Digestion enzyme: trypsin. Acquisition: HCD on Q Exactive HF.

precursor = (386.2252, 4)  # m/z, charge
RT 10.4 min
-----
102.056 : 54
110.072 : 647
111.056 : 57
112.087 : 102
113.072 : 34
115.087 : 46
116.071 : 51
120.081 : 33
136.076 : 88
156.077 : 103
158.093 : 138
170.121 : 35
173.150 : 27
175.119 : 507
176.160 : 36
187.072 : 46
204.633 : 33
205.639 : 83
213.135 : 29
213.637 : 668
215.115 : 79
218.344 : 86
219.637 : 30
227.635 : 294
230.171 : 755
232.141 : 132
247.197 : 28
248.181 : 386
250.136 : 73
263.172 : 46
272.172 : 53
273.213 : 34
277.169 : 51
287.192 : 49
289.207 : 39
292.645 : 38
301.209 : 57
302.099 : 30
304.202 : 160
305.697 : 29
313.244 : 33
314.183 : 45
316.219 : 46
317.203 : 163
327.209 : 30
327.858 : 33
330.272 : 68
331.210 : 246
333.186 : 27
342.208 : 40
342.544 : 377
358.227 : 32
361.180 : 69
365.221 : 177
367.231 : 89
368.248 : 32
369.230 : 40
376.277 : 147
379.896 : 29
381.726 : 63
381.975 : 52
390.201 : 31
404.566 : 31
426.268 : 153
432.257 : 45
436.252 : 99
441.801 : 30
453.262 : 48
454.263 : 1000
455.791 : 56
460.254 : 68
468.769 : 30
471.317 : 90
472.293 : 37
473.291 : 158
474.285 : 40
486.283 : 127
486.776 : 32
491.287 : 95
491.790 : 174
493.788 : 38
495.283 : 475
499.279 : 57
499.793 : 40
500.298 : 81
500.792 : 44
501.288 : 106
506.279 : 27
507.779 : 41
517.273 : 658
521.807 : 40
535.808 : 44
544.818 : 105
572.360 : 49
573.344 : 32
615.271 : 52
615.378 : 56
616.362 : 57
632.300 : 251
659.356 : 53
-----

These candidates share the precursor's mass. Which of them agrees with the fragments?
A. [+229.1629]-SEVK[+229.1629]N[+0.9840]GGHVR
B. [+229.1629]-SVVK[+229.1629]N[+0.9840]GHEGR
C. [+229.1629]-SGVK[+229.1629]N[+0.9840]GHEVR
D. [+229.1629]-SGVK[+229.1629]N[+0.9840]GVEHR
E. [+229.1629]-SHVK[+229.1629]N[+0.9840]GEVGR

The answer is [+229.1629]-SHVK[+229.1629]N[+0.9840]GEVGR, option E. Matched b and y ions: 2 for A, 4 for B, 3 for C, 3 for D and 15 for E.

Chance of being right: 0.99
Fragment matches: 102.056 (E immonium); 110.072 (H immonium); 112.087 (R-17 immonium); 158.093 (y1-17); 175.119 (y1); 187.072 (int. GE); 215.115 (y2-17); 227.635 (b2^2+); 230.171 (whole tag); 232.141 (y2); 250.136 (y5-18^2+); 277.169 (b3^2+); 289.207 (a1); 302.099 (int. N[+0.9840]GE); 304.202 (b4^3+); 314.183 (y3-17); 317.203 (b1); 331.210 (y3); 342.544 (b5^3+); 381.726 (parent-18^4+); 381.975 (parent-18^4+ M+1); 404.566 (b7^3+); 426.268 (a2); 436.252 (b2-18); 454.263 (b2); 460.254 (y4); 473.291 (int. K[+229.1629]N[+0.9840]); 486.283 (y7-18^2+); 495.283 (y7^2+); 517.273 (y5); 535.808 (y8-18^2+); 544.818 (y8^2+); 572.360 (int. VK[+229.1629]N[+0.9840]); 615.271 (y6-17); 632.300 (y6); 659.356 (int. K[+229.1629]N[+0.9840]GE)